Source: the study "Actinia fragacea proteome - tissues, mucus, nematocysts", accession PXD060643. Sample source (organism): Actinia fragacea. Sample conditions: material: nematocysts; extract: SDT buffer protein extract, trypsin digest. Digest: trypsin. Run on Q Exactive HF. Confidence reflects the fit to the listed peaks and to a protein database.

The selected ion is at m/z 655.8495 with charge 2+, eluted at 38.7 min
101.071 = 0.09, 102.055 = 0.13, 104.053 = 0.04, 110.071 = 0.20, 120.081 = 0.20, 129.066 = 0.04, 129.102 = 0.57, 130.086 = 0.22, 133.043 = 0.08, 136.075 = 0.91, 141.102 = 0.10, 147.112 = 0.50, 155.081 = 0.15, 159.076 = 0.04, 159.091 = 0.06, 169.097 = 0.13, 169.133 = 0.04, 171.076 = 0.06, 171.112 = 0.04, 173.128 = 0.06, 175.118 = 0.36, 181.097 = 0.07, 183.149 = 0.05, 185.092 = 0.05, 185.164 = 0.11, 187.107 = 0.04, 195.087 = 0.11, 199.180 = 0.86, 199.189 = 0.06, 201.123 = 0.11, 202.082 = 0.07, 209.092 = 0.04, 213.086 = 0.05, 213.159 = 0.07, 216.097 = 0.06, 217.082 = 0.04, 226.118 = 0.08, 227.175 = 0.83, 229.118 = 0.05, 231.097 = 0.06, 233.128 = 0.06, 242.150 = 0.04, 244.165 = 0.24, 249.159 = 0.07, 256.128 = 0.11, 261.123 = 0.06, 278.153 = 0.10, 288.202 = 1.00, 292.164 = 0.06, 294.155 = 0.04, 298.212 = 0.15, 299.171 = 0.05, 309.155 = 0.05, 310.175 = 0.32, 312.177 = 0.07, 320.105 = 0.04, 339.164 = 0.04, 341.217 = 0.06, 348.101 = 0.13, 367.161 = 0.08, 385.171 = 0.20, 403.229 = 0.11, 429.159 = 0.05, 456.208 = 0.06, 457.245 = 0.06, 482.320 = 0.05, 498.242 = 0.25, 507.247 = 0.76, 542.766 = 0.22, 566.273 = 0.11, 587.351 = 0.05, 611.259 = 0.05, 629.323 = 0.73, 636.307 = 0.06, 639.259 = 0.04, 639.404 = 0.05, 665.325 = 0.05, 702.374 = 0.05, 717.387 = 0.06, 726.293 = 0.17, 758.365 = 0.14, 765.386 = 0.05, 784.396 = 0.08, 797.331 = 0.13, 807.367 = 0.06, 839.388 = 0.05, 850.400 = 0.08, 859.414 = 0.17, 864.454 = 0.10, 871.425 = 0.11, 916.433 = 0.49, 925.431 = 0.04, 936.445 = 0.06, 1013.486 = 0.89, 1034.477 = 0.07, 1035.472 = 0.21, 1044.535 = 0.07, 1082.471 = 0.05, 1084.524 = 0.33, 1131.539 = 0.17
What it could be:
  LIAPGTEPEDIR | confident
Molecular formula: C57H95N15O20
Theoretical neutral mass: 1309.6878 Da
Error: -2.5 ppm
Share of listed intensity explained: 53%
Bonds covered: 9 of 11
Protein: L-fucose kinase-like (LOC116306898, A0A6P8J0C0)
Neutral mass: 1309.684 Da
Fragment assignments: {"102.055": "imm E", "141.102": "int(AP-CO)", "155.081": "int(PG)", "159.076": "int(GT)", "169.097": "int(AP)", "175.118": "y1", "199.180": "a2", "201.123": "int(DI-CO)", "213.086": "int(TE-H2O)", "226.118": "int(APG)", "227.175": "b2", "229.118": "int(DI)", "231.097": "int(TE)", "256.128": "int(PGT)", "288.202": "y2", "298.212": "b3", "385.171": "int(PGTE)", "403.229": "y3", "498.242": "y9-H2O++", "507.247": "y9++", "542.766": "y10++", "629.323": "y5", "758.365": "y6", "859.414": "y7", "916.433": "y8", "1013.486": "y9", "1084.524": "y10"}